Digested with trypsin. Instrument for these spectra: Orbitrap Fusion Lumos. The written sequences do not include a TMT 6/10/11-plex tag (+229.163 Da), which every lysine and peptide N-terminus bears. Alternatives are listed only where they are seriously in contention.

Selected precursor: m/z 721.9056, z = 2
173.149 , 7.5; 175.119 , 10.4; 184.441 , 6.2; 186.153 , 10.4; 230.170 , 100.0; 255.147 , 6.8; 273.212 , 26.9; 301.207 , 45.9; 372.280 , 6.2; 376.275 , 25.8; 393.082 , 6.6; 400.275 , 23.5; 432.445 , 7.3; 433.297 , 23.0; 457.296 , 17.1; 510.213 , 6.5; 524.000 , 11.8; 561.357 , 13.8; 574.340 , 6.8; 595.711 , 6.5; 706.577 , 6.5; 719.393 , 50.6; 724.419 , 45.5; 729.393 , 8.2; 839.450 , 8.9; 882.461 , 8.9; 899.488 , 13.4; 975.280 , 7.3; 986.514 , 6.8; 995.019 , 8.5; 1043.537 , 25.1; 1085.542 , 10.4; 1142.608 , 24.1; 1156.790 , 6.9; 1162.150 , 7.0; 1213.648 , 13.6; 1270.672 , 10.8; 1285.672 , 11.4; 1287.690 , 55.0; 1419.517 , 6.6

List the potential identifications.
AVGFDYQGK (0.99)

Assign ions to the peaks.
  230.170 whole tag
  719.393 b5
  301.207 b1
  724.419 y4
  273.212 a1
  376.275 y1
  1043.537 y7
  1142.608 y8
  400.275 b2
  433.297 y2
  457.296 b3
  561.357 y3
  882.461 b6
  839.450 y5
  986.514 y6
  372.280 a2

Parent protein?
Cortactin (CTTN, A0A8I3NGK5), residues 336 to 344 (not unique: other genes encoding it, 9).

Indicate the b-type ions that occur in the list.
b1, b2, b3, b5 and b6.